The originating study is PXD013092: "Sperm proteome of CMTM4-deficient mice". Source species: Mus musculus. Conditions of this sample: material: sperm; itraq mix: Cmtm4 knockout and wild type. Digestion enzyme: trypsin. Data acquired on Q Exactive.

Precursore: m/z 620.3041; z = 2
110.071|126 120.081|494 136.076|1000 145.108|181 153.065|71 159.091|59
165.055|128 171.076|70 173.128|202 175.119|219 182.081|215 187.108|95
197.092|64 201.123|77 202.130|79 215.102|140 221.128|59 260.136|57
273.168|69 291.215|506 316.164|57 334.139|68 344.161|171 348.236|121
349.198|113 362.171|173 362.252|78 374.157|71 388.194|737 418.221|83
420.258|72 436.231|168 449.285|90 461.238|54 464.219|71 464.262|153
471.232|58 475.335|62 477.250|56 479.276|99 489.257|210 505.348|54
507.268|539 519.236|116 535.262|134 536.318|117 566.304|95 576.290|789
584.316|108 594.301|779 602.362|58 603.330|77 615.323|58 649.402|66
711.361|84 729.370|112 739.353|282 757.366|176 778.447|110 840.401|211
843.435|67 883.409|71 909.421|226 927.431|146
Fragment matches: {"182.081": "y1", "202.130": "b1", "349.198": "b2", "436.231": "b3", "507.268": "b4", "594.301": "b5", "757.366": "b6", "418.221": "b3-18", "489.257": "b4-18", "576.290": "b5-18", "739.353": "b6-18", "840.401": "b7-18", "927.431": "b8-18", "479.276": "a4", "566.304": "a5", "729.370": "a6", "173.128": "internal-SI-28", "201.123": "internal-SI", "120.081": "F immonium", "136.076": "Y immonium", "145.108": "intact tag"}
Likeliest peptide: [iTRAQ4plex]-GFSASYTSIY
Conf.: 99%
Also possible: none
Error: -0.4 ppm
Share of listed intensity explained: 54%
Bonds covered: 7 of 9
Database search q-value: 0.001
Protein: CUB and zona pellucida-like domain-containing protein 1 (Cuzd1, P70412)
Position in protein: 257-266
Organism: Mus musculus
Neutral mass: 1238.594 Da
Specificity: one end was not made by the enzyme
Order taken from the database: T7-I9